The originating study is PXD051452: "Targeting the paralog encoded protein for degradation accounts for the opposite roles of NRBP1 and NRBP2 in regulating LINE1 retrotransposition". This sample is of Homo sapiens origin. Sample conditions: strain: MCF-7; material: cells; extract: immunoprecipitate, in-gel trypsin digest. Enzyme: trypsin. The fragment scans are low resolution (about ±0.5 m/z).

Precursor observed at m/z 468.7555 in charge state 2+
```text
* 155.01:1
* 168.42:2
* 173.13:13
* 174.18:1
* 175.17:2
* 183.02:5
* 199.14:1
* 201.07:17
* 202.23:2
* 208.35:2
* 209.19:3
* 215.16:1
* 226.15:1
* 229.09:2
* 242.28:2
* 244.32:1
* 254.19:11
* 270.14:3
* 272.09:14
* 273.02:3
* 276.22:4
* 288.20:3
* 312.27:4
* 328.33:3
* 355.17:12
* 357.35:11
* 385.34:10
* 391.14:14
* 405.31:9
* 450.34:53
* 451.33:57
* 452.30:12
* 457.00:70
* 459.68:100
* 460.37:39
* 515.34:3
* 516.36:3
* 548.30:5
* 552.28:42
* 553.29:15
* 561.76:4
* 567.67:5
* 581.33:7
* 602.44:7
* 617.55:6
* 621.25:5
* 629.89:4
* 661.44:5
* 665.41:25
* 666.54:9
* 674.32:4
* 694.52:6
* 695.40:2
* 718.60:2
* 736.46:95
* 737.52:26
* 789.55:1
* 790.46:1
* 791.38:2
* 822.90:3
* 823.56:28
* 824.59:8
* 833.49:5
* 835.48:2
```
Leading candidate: LSALFEEK
Certainty: secure, 99%
Modified residues: none | Molecular formula: C43H69N9O14 | Calculated monoisotopic mass: 935.4964 Da | Mass error: +0.1 ppm | Cleavages seen: 7 of 7 | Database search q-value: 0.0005 | Protein match: Bromodomain and WD repeat-containing protein 1 (BRWD1, Q9NSI6) | Precursor neutral mass: 935.496 Da | Residues the ladder does not order: none
Ions assigned: 173.13 (a2); 201.07 (b2); 254.19 (b3-H2O); 272.09 (b3); 276.22 (y2); 357.35 (a4); 385.34 (b4); 405.31 (y3); 459.68 (parent-H2O++); 552.28 (y4); 553.29 (y4 13C); 661.44 (b6); 665.41 (y5); 666.54 (y5 13C); 736.46 (y6); 737.52 (y6 13C); 790.46 (b7); 823.56 (y7); 824.59 (y7 13C)